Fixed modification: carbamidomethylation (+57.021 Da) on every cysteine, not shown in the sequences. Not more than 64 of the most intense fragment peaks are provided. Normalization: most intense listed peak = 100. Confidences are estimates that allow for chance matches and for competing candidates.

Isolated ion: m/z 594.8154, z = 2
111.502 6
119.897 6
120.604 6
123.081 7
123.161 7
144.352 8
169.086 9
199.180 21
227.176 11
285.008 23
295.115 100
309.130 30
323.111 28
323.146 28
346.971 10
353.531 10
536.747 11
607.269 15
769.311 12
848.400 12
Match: LLNLQTDSER - 90%
Modifications: none | Elemental formula: C49H85N15O19 | Monoisotopic mass: 1187.6146 Da | Error: +1.4 ppm | Cleavages seen: 3 of 9 | Measured neutral mass: 1187.616 Da | Residues whose order the peaks leave open: L4-Q5, T6-R10
Ions assigned: a2+ = 199.18, b2+ = 227.18, y5+ = 607.27, y7+ = 848.40

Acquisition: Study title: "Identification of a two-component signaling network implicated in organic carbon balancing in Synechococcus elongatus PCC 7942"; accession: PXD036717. This one is from Synechococcus elongatus PCC 7942 = FACHB-805. Protease used: trypsin. These spectra were measured on Q Exactive. The software merged each recognised isotope cluster into one peak at charge 1.